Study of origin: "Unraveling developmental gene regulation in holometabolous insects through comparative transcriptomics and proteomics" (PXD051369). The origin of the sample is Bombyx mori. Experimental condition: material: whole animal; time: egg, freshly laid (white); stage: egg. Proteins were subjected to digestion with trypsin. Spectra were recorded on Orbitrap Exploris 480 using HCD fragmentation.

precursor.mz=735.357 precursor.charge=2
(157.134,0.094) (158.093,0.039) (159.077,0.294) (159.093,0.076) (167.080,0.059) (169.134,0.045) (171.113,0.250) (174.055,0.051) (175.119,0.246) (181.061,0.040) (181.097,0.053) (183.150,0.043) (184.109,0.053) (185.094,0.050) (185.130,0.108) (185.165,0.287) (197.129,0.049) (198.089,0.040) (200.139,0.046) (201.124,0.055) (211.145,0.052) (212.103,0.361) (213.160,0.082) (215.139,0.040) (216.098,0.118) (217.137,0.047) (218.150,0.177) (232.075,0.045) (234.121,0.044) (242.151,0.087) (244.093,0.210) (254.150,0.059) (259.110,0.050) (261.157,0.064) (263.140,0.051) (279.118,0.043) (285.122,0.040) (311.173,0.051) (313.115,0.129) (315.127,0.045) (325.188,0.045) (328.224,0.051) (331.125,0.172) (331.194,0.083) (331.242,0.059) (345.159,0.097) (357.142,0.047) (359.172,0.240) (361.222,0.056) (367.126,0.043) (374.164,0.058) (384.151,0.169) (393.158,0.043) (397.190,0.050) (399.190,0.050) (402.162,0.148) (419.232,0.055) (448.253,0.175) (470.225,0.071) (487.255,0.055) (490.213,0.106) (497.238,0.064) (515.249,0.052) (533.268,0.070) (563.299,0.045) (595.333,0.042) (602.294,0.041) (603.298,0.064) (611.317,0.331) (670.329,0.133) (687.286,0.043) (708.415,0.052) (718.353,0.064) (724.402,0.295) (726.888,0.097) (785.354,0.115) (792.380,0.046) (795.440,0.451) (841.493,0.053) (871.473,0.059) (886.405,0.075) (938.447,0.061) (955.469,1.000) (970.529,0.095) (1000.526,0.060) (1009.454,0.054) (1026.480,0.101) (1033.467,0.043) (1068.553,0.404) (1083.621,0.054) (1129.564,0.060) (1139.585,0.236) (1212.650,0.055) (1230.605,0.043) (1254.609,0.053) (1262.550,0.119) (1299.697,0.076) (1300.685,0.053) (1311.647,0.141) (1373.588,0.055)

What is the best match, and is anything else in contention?
SAGDALC(cam)ALYSSVR [firm]

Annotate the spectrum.
175.119 [y1], 361.222 [y3], 448.253 [y4], 611.317 [y5], 724.402 [y6], 795.440 [y7], 955.469 [y8], 1068.553 [y9], 1139.585 [y10], 1254.609 [y11], 1311.647 [y12], 159.077 [b2], 216.098 [b3], 331.125 [b4], 402.162 [b5], 515.249 [b6], 158.093 [y1-NH3], 938.447 [y8-NH3], 198.089 [b3-H2O], 313.115 [b4-H2O], 384.151 [b5-H2O], 497.238 [b6-H2O], 487.255 [a6], 157.134 [int AL-CO], 185.130 [int AL], 232.075 [int C(cam)A], 244.093 [int AGD], 345.159 [int ALC(cam)]